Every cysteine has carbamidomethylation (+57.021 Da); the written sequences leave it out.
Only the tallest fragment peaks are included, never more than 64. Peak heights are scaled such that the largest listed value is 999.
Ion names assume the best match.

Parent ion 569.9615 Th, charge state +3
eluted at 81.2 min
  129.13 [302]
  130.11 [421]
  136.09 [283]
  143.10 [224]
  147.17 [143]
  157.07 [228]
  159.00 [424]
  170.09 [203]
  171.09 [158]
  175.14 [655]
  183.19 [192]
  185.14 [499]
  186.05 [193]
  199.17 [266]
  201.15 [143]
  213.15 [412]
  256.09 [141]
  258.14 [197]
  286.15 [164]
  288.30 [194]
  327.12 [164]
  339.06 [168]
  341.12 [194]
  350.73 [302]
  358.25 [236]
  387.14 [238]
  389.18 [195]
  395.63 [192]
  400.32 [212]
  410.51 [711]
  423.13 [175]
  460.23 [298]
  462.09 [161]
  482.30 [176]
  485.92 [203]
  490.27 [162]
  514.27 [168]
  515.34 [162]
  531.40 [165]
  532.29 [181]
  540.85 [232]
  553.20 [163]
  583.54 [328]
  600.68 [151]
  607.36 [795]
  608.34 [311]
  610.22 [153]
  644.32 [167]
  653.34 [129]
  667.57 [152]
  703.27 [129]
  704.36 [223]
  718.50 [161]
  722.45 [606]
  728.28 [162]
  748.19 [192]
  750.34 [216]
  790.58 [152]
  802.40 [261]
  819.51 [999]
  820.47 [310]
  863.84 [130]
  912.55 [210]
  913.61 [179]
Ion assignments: 175.14 is y1 | 389.18 is y3 | 460.23 is y4 | 607.36 is y5 | 722.45 is y6 | 819.51 is y7 | 410.51 is y7^2 | 256.09 is b3 | 703.27 is b8 | 790.58 is b9 | 395.63 is b9^2 | 258.14 is y2-18 | 704.36 is y6-18 | 802.40 is y7-17 | 608.34 is y5+i | 820.47 is y7+i
Rank 1: GPTTFAAGSVPDFAITR (near certain, 99%)
Mods: none; Intensity explained: 38%; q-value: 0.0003; From protein: Glutamate--tRNA ligase (gltX, A0QUY7)

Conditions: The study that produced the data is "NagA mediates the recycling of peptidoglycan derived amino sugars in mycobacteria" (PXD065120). Sample: Mycolicibacterium smegmatis. The sample: material: whole cells; medium: Middlebrook 7H9; time: mid-exponential phase (OD600 0.8); genotype: wild type. The peptides come from proteins digested with trypsin. MS instrument: Orbitrap Fusion. Fragment m/z values are accurate only to about 0.5.